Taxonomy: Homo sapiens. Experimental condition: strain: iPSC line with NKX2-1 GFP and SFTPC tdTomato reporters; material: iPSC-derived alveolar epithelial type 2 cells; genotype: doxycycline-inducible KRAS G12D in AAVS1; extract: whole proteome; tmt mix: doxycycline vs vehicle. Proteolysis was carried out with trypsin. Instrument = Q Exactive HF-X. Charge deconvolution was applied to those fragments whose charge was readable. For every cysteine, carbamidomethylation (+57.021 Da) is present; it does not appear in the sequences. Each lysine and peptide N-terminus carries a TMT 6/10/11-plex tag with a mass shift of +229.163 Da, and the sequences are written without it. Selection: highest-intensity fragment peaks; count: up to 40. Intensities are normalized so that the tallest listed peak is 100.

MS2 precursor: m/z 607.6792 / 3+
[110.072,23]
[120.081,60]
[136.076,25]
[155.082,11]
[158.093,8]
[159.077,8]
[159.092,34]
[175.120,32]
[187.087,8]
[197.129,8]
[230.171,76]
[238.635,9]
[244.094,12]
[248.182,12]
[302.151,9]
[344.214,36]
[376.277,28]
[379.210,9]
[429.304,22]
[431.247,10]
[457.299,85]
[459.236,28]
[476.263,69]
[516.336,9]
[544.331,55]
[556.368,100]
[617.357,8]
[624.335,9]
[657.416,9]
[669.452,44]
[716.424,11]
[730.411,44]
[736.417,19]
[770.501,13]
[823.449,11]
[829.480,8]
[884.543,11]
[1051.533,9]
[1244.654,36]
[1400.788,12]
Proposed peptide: NIVLTGGNSLFPGFR, 0.99
PTMs: only the fixed ones
Formula: C81[13C]4H134N21[15N]O22
Matched intensity: 70%
Bond coverage: 11 of 14
Source protein: Actin-related protein 6 (ACTR6, Q9GZN1)
Residues: 316-330
Precursor neutral mass: 1820.016 Da
Order not fixed by the main ion series: L10-F11, G13-F14
Annotated peaks: 175.120 y1; 379.210 y3; 476.263 y4; 238.635 y4++; 736.417 y6; 823.449 y7; 1051.533 y10; 344.214 b1; 457.299 b2; 556.368 b3; 669.452 b4; 770.501 b5; 884.543 b7; 158.093 y1-NH3; 459.236 y4-NH3; 624.335 y12-H2O++; 730.411 y14-H2O++; 429.304 a2; 155.082 internal PG; 159.077 internal TG; 302.151 internal FPG; 120.081 immonium F; 230.171 whole tag